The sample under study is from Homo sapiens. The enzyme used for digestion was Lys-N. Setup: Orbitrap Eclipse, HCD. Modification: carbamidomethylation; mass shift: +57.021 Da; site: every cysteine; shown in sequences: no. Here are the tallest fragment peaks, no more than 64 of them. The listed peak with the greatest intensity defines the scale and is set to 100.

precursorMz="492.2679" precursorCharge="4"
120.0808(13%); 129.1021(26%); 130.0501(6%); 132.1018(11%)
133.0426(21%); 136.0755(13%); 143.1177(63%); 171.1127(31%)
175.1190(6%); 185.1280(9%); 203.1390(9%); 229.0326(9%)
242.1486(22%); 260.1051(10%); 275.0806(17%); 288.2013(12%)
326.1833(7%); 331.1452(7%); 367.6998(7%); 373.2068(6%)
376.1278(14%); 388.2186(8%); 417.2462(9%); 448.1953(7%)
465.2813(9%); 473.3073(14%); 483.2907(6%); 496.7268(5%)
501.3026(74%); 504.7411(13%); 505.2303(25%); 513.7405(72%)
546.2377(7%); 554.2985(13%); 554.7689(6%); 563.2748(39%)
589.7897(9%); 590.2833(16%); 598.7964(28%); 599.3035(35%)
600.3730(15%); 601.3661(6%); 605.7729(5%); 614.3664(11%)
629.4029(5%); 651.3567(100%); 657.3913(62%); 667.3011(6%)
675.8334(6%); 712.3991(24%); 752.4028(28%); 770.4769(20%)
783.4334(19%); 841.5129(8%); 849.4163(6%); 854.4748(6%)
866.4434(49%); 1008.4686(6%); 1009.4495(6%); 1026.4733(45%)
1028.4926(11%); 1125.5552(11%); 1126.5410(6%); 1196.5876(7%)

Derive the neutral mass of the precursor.
Mass (neutral) 1965.042 Da, computed as (m/z − 1.00728) × 4.

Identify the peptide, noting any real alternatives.
KTTGLVGLAVCNTPHERL
Confidence: 99%
Also possible: none in contention

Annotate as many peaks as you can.
132.10  y1
133.04  imm(C(cam))
143.12  internal GL-CO
171.11  internal GL
185.13  internal LA
242.15  b5-H2O(2+)
260.11  internal VC
275.08  internal CN
288.20  y2
326.18  y5(2+)
331.15  internal AVC
367.70  y6-H2O(2+)
373.21  internal TTGL
376.13  internal CNT
388.22  b4
417.25  y3
473.31  a5
483.29  b5-H2O
501.30  b5
504.74  y8-H2O(2+)
505.23  y8-NH3(2+)
513.74  y8(2+)
554.30  y4
554.77  y9-NH3(2+)
563.27  y9(2+)
589.79  y10-H2O(2+)
590.28  y10-NH3(2+)
598.80  y10(2+)
599.30  y10(2+) M+1
600.37  b6
651.36  y5
657.39  b7
752.40  y6
770.48  b8
841.51  b9
849.42  y7-NH3
866.44  y7
1008.47  y8-H2O
1009.45  y8-NH3
1026.47  y8
1125.56  y9
1196.59  y10

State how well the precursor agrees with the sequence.
The mass error is -2.1 ppm, as the calculated m/z is 492.2689.

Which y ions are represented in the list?
y1, y2, y3, y4, y5, y6, y7, y8, y9 and y10.

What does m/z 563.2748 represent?
Identity of m/z 563.2748: y9(2+) - the last 9 residues (VCNTPHERL), charge 2+.

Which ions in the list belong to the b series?
b4, b5, b6, b7, b8 and b9.